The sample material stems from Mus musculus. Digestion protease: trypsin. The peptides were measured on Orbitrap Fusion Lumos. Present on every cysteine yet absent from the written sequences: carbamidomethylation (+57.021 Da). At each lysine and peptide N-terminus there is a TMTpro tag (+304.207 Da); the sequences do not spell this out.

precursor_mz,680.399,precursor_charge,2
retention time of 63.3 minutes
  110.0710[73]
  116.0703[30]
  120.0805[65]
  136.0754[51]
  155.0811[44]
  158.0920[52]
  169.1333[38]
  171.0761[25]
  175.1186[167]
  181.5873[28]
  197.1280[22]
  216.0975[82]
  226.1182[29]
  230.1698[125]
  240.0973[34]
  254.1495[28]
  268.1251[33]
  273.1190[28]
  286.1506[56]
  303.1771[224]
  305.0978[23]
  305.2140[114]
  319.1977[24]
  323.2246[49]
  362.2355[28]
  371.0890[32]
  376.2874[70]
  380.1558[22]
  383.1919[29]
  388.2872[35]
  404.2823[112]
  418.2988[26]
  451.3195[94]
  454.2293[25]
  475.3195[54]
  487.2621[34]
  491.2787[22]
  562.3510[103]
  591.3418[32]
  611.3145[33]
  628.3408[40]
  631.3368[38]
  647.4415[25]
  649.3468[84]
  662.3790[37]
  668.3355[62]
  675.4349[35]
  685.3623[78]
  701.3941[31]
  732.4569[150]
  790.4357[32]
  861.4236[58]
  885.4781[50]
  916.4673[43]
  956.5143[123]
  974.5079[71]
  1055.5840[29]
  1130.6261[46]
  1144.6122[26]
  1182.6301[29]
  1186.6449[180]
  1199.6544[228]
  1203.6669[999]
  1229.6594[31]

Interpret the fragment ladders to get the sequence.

The precursor ion at m/z 680.399 carries charge 2+, so its neutral mass is 1358.783 Da.

y series (read from the C-terminus; start 19.018, water plus a proton):
y1 175.1186: +156.1008 = R
y2 303.1771: +128.0585 = Q
y? 628.3408: +325.1637 = an open gap
y? 685.3623: +57.0215 = G
y? 885.4781: +200.1158 = a gap that may be L/I + S, or T + V (this step gives no order)
y? 956.5143: +71.0362 = A
From the last y ion to the whole peptide (MH+): 403.28 = V with the terminal +304.21

We read the b series from the N-terminus, starting from a proton (1.007):
b1 404.2823: +403.2750 = V with the terminal +304.21
b2 475.3195: +71.0372 = A
b3 562.3510: +87.0315 = S
b4 675.4349: +113.0839 = L/I
b5 732.4569: +57.0220 = G

These steps get as far as VASLG<325.1637>QR, leaving the gaps open. Each L may be isoleucine.

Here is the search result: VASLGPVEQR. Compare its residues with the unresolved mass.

325.1637 Da is PVE, whose residues add up to 325.164.
Calculated mass 1358.784 Da; observed 1358.783 Da.

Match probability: 0.99
Fragment assignments: y1 at 175.12 | y2 at 303.18 | y5 at 628.34 | y6 at 685.36 | y8 at 885.48 | y9 at 956.51 | b1 at 404.28 | b2 at 475.32 | b3 at 562.35 | b4 at 675.43 | b5 at 732.46 | y1-NH3 at 158.09 | y2-NH3 at 286.15 | y5-NH3 at 611.31 | y6-NH3 at 668.34 | a1 at 376.29 | a4 at 647.44 | int(GPV) at 254.15 | int(GPVE) at 383.19 | int(PVEQ) at 454.23 | tag ion at 305.21